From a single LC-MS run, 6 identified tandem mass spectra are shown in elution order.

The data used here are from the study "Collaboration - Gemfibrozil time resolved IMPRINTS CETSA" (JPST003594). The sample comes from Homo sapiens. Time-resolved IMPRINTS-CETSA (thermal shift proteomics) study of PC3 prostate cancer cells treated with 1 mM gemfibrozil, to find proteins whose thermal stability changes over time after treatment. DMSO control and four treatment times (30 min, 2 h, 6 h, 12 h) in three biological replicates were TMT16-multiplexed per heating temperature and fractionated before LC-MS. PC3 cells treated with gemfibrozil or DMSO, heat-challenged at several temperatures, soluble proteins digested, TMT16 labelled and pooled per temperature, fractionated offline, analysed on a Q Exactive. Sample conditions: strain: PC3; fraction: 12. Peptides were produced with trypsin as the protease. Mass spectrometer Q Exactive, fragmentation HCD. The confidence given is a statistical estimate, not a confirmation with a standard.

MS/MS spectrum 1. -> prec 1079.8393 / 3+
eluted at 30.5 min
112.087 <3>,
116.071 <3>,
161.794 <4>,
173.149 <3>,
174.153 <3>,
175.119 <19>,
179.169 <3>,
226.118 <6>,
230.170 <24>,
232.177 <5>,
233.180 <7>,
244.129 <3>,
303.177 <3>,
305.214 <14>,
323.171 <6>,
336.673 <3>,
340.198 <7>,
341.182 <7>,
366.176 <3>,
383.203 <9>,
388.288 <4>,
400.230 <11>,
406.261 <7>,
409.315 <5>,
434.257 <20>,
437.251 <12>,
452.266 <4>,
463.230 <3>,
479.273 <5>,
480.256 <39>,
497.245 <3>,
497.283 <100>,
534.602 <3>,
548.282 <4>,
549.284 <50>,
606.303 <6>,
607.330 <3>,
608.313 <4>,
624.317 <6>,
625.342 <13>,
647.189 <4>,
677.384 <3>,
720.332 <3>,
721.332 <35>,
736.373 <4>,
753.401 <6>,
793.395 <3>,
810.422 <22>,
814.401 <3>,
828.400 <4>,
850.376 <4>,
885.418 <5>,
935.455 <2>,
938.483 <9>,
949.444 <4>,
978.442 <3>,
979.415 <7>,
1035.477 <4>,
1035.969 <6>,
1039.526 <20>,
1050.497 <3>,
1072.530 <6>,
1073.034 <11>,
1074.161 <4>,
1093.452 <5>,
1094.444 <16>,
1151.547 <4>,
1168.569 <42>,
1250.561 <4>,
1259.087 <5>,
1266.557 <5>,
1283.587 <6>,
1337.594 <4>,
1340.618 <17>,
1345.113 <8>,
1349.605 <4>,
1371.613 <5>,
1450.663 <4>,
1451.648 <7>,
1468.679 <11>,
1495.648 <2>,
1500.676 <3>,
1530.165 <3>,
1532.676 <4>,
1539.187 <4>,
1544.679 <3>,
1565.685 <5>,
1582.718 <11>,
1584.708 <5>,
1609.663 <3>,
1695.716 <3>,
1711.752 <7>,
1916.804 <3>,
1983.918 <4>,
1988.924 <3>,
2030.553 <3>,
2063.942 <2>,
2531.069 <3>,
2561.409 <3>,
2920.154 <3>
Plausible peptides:
1) (+304.21)-EDGN(+0.98)EEDK(+304.21)ENQGDETQGQQPPQR - secure, 99%
Modified residues: a TMTpro tag on the N-terminus, deamidation on N4 and a TMTpro tag on K8
Matched intensity: 73%
Neutral mass: 3236.496 Da
Residues whose order the peaks leave open: none
Annotated peaks: 175.119 is y1+ | 303.177 is y2+ | 400.230 is y3+ | 497.283 is y4+ | 625.342 is y5+ | 753.401 is y6+ | 810.422 is y7+ | 938.483 is y8+ | 1039.526 is y9+ | 1168.569 is y10+ | 1283.587 is y11+ | 1340.618 is y12+ | 1468.679 is y13+ | 1582.718 is y14+ | 1711.752 is y15+ | 1072.530 is y16++ | 1259.087 is y19++ | 1345.113 is y21++ | 434.257 is b1+ | 549.284 is b2+ | 606.303 is b3+ | 721.332 is b4+ | 850.376 is b5+ | 979.415 is b6+ | 1094.444 is b7+ | 828.400 is b9++ | 885.418 is b10++ | 949.444 is b11++ | 1035.477 is b13++ | 383.203 is y3-NH3+ | 479.273 is y4-H2O+ | 480.256 is y4-NH3+ | 608.313 is y5-NH3+ | 736.373 is y6-NH3+ | 793.395 is y7-NH3+ | 1151.547 is y10-NH3+ | 1266.557 is y11-NH3+ | 1450.663 is y13-H2O+ | 1451.648 is y13-NH3+ | 1565.685 is y14-NH3+ | 406.261 is a1+ | 1074.161 is prec-NH3+++ | 226.118 is internal-QP | 323.171 is internal-QPP | 112.087 is immonium R-NH3 | 305.214 is intact tag | 1073.034 is y16++ iso1

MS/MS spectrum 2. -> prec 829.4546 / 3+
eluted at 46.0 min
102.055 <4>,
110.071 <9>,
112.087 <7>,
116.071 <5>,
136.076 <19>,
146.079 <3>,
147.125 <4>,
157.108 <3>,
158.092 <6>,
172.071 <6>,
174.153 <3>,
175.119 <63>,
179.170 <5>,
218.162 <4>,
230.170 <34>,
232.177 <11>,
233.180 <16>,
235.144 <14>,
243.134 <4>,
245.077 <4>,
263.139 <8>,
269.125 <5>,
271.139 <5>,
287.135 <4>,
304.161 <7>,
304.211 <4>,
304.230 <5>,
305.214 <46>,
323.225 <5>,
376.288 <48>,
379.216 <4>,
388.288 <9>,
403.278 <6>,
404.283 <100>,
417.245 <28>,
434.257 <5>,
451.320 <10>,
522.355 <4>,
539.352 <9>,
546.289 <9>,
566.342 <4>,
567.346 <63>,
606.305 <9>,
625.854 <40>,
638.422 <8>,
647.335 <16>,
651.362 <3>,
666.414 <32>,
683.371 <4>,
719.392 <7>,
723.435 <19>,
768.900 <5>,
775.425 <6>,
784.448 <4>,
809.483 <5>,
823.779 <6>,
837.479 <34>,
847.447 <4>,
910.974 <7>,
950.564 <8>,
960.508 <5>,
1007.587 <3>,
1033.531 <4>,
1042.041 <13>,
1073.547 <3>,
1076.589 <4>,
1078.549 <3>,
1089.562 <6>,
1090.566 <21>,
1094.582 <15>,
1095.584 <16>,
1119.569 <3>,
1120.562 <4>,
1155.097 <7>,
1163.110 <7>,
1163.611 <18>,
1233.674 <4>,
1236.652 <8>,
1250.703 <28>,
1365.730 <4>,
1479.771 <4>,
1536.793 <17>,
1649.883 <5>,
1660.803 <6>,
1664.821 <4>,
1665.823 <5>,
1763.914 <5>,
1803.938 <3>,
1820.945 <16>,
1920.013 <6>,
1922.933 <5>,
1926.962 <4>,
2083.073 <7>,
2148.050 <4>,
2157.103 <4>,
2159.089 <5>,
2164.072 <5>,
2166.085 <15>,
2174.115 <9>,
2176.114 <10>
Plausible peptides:
1) (+304.21)-VYVGNLGNN(+0.98)GNK(+304.21)TELER - secure, 99%
Modified residues: a TMTpro tag on the N-terminus, deamidation on N9 and a TMTpro tag on K12
Matched intensity: 67%
Neutral mass: 2485.342 Da
Residues whose order the peaks leave open: G10-K12
Annotated peaks: 175.119 is y1+ | 304.161 is y2+ | 417.245 is y3+ | 546.289 is y4+ | 647.335 is y5+ | 1250.703 is y8+ | 625.854 is y8++ | 1365.730 is y9+ | 683.371 is y9++ | 1479.771 is y10+ | 1536.793 is y11+ | 768.900 is y11++ | 1649.883 is y12+ | 1763.914 is y13+ | 1820.945 is y14+ | 910.974 is y14++ | 1920.013 is y15+ | 960.508 is y15++ | 2083.073 is y16+ | 1042.041 is y16++ | 404.283 is b1+ | 567.346 is b2+ | 666.414 is b3+ | 723.435 is b4+ | 837.479 is b5+ | 950.564 is b6+ | 1007.587 is b7+ | 1236.652 is b9+ | 157.108 is y1-H2O+ | 158.092 is y1-NH3+ | 287.135 is y2-NH3+ | 1233.674 is y8-NH3+ | 1033.531 is y16-NH3++ | 376.288 is a1+ | 539.352 is a2+ | 638.422 is a3+ | 809.483 is a5+ | 823.779 is prec-NH3+++ | 172.071 is internal-GN | 235.144 is internal-YV-CO | 243.134 is internal-EL | 263.139 is internal-YV | 271.139 is internal-VGN | 102.055 is immonium E | 112.087 is immonium R-NH3 | 136.076 is immonium Y | 305.214 is intact tag

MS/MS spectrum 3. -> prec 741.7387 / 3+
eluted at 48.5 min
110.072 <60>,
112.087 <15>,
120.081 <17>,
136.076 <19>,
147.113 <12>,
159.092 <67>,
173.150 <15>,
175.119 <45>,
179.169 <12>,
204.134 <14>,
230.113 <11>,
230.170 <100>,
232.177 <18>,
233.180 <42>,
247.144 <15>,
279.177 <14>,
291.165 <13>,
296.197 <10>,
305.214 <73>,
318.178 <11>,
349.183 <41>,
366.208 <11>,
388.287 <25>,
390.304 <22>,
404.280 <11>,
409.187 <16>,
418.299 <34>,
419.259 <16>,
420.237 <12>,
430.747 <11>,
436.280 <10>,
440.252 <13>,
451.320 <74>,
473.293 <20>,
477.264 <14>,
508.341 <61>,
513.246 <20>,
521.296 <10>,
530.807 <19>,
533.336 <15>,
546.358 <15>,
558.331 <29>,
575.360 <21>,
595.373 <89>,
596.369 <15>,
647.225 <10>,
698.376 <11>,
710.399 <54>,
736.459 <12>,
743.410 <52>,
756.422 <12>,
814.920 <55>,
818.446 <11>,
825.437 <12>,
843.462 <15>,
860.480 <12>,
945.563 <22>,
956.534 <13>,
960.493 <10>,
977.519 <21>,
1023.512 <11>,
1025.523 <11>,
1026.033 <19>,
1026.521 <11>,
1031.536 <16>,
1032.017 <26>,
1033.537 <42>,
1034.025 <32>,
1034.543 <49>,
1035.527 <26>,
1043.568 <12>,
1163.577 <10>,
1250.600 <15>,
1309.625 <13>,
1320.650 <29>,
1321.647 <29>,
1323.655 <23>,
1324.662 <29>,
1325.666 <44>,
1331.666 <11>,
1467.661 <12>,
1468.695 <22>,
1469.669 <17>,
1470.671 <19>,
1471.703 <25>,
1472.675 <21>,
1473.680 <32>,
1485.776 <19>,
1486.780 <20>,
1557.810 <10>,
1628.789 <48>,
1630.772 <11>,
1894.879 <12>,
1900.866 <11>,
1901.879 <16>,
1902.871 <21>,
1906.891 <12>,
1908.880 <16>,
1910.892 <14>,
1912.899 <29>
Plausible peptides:
1) (+304.21)-NRPTSISWD(-18.01)GLDSGK(+304.21) - probable, 85%
Modified residues: a TMTpro tag on the N-terminus, dehydration on D9 and a TMTpro tag on K15
Matched intensity: 27%
Neutral mass: 2222.194 Da
Residues whose order the peaks leave open: P3-S5, I6-S7, D9-L11
Annotated peaks: 451.320 is y1+ | 508.341 is y2+ | 595.373 is y3+ | 710.399 is y4+ | 977.519 is y7+ | 419.259 is b1+ | 575.360 is b2+ | 430.747 is b5++ | 530.807 is b7++ | 814.920 is b12++ | 960.493 is y7-NH3+ | 558.331 is b2-NH3+ | 279.177 is b2-H2O++ | 843.462 is b5-NH3+ | 112.087 is immonium R-NH3 | 159.092 is immonium W | 305.214 is intact tag

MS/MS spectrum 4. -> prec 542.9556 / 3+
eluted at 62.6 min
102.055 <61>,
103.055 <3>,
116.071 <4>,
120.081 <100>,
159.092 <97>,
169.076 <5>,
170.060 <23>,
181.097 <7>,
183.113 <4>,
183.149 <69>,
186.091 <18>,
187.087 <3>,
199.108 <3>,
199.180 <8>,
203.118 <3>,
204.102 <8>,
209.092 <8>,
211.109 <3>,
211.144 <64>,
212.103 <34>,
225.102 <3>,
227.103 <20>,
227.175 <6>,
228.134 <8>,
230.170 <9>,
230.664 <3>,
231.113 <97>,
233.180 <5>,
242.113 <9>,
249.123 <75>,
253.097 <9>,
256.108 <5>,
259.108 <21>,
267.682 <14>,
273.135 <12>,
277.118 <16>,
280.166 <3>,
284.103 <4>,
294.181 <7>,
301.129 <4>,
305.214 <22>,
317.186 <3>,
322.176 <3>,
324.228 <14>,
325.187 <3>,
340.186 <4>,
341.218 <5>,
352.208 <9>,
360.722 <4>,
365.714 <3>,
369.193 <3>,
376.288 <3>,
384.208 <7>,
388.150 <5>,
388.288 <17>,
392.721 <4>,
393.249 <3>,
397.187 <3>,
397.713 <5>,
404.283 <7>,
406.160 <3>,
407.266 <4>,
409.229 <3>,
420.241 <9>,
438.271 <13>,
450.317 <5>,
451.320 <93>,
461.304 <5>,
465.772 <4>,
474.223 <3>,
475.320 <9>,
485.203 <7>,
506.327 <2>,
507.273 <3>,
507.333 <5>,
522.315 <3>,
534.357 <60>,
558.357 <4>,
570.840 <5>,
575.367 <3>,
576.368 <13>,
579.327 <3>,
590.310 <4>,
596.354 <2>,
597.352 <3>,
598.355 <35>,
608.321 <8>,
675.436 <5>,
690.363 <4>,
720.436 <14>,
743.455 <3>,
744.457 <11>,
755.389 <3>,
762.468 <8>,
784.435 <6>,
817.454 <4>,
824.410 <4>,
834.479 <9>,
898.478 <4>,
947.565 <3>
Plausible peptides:
1) EFEPLLNWM(+15.99)K(+304.21) - secure, 99%
Modified residues: oxidation on M9 and a TMTpro tag on K10
Matched intensity: 50%
Neutral mass: 1625.845 Da
Residues whose order the peaks leave open: E1-F2, P4-L6
Annotated peaks: 451.320 is y1+ | 598.355 is y2+ | 784.435 is y3+ | 392.721 is y3++ | 898.478 is y4+ | 277.118 is b2+ | 406.160 is b3+ | 534.357 is y2-CH4SO+ | 720.436 is y3-CH4SO+ | 360.722 is y3-CH4SO++ | 384.208 is y3-NH3++ | 834.479 is y4-CH4SO+ | 947.565 is y5-CH4SO+ | 259.108 is b2-H2O+ | 388.150 is b3-H2O+ | 485.203 is b4-H2O+ | 102.055 is a1+ | 249.123 is a2+ | 322.176 is internal-EPL-H2O | 324.228 is internal-PLL | 340.186 is internal-EPL | 341.218 is internal-LLN | 438.271 is internal-PLLN | 120.081 is immonium F | 159.092 is immonium W | 305.214 is intact tag

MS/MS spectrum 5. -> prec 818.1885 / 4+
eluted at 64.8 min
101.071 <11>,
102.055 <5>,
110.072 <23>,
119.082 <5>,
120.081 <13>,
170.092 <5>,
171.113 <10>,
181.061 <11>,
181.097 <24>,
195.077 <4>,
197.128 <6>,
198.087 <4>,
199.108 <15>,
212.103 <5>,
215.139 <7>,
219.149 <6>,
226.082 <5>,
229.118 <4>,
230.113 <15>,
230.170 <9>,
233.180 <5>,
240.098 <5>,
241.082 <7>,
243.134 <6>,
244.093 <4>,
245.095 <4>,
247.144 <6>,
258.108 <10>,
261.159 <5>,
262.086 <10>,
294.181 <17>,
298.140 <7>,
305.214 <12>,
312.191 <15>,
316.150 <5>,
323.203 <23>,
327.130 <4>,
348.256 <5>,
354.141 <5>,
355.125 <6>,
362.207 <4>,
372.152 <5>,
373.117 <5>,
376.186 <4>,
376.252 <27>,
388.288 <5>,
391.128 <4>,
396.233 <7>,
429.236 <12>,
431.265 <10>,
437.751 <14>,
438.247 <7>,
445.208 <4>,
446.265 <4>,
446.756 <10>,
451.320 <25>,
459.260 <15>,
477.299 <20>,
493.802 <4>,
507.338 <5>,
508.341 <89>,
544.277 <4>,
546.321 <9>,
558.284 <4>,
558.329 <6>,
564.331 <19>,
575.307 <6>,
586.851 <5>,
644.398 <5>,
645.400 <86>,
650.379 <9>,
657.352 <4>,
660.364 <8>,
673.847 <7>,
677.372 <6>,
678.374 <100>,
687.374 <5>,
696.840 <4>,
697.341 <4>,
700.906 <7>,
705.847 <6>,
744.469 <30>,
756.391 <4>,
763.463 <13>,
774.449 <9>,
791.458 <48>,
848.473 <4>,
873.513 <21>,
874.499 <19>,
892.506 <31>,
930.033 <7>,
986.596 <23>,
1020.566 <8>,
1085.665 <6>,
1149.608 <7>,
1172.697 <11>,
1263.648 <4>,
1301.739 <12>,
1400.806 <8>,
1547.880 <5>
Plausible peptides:
1) (+304.21)-ATSNLTQENM(+15.99)PTLFVESVLEVHGK(+304.21) with an M+1 precursor - secure, 99%
Modified residues: a TMTpro tag on the N-terminus, oxidation on M10 and a TMTpro tag on K24
Matched intensity: 85%
Neutral mass: 3268.725 Da (M+1 peak)
Residues whose order the peaks leave open: P11-L13
Annotated peaks: 451.320 is y1+ | 508.341 is y2+ | 645.400 is y3+ | 323.203 is y3++ | 744.469 is y4+ | 873.513 is y5+ | 986.596 is y6+ | 493.802 is y6++ | 1085.665 is y7+ | 1172.697 is y8+ | 586.851 is y8++ | 1301.739 is y9+ | 1400.806 is y10+ | 700.906 is y10++ | 1547.880 is y11+ | 774.449 is y11++ | 930.033 is y14++ | 376.252 is b1+ | 477.299 is b2+ | 564.331 is b3+ | 678.374 is b4+ | 791.458 is b5+ | 892.506 is b6+ | 1020.566 is b7+ | 1149.608 is b8+ | 1263.648 is b9+ | 546.321 is b3-H2O+ | 660.364 is b4-H2O+ | 874.499 is b6-H2O+ | 348.256 is a1+ | 650.379 is a4+ | 763.463 is a5+ | 171.113 is internal-PT-CO | 181.097 is internal-PT-H2O | 197.128 is internal-LT-H2O | 199.108 is internal-PT | 212.103 is internal-TQ-H2O | 215.139 is internal-LT | 219.149 is internal-FV-CO | 226.082 is internal-EN-H2O | 229.118 is internal-VE | 230.113 is internal-TQ | 240.098 is internal-QE-H2O | 243.134 is internal-LE | 244.093 is internal-EN | 245.095 is internal-M(+15.99)P | 247.144 is internal-FV | 258.108 is internal-QE | 261.159 is internal-LF | 262.086 is internal-NM(+15.99) | 294.181 is internal-PTL-H2O | 298.140 is internal-VES-H2O | 312.191 is internal-PTL | 316.150 is internal-VES | 354.141 is internal-QEN-H2O | 362.207 is internal-TLF | 372.152 is internal-QEN | 373.117 is internal-ENM(+15.99)-H2O | 376.186 is internal-FVE | 391.128 is internal-ENM(+15.99) | 429.236 is internal-ESVL | 459.260 is internal-PTLF | 558.329 is internal-PTLFV | 687.374 is internal-PTLFVE | 101.071 is immonium Q | 102.055 is immonium E | 110.072 is immonium H | 120.081 is immonium F | 305.214 is intact tag

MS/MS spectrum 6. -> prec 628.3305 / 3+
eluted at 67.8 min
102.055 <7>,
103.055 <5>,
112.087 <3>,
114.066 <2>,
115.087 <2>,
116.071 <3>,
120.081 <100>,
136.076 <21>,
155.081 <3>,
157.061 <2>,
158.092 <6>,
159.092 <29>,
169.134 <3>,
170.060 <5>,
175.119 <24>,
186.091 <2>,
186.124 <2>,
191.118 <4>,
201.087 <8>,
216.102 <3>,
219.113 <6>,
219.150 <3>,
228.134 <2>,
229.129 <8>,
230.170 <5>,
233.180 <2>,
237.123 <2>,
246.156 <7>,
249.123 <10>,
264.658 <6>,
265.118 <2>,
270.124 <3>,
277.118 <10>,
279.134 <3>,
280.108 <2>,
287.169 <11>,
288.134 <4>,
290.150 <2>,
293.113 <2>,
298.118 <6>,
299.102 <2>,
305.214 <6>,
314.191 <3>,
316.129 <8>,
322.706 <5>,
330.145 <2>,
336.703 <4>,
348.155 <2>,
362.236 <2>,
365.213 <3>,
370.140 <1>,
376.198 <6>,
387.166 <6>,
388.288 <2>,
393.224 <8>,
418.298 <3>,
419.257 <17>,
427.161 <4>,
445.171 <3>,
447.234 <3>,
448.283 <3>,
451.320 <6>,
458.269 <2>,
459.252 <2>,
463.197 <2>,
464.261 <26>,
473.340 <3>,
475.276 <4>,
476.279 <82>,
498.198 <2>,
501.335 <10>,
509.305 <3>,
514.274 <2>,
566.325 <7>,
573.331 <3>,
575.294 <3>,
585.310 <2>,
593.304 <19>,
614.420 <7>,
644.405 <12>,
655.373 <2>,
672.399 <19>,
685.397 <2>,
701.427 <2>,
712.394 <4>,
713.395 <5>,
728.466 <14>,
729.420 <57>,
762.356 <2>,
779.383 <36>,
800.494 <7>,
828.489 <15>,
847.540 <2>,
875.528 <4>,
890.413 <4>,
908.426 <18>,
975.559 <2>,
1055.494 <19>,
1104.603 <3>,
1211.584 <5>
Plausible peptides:
1) (+304.21)-NGPVGVFEWEAFAR - secure, 99%
Modified residues: a TMTpro tag on the N-terminus
Matched intensity: 77%
Neutral mass: 1881.970 Da
Specificity: one end was not made by the enzyme
Residues whose order the peaks leave open: none
Annotated peaks: 175.119 is y1+ | 246.156 is y2+ | 393.224 is y3+ | 464.261 is y4+ | 593.304 is y5+ | 779.383 is y6+ | 908.426 is y7+ | 1055.494 is y8+ | 1211.584 is y10+ | 419.257 is b1+ | 476.279 is b2+ | 573.331 is b3+ | 672.399 is b4+ | 729.420 is b5+ | 828.489 is b6+ | 975.559 is b7+ | 1104.603 is b8+ | 158.092 is y1-NH3+ | 229.129 is y2-NH3+ | 376.198 is y3-NH3+ | 447.234 is y4-NH3+ | 575.294 is y5-H2O+ | 762.356 is y6-NH3+ | 890.413 is y7-H2O+ | 458.269 is b2-H2O+ | 459.252 is b2-NH3+ | 655.373 is b4-NH3+ | 712.394 is b5-NH3+ | 448.283 is a2+ | 644.405 is a4+ | 701.427 is a5+ | 800.494 is a6+ | 155.081 is internal-GP | 191.118 is internal-AF-CO | 201.087 is internal-EA | 219.113 is internal-AF | 249.123 is internal-FE-CO | 277.118 is internal-FE | 288.134 is internal-EW-CO | 290.150 is internal-AFA | 298.118 is internal-EW-H2O | 316.129 is internal-EW | 330.145 is internal-EAF-H2O | 348.155 is internal-EAF | 387.166 is internal-WEA | 427.161 is internal-EWE-H2O | 445.171 is internal-EWE | 463.197 is internal-FEW | 102.055 is immonium E | 112.087 is immonium R-NH3 | 120.081 is immonium F | 159.092 is immonium W | 305.214 is intact tag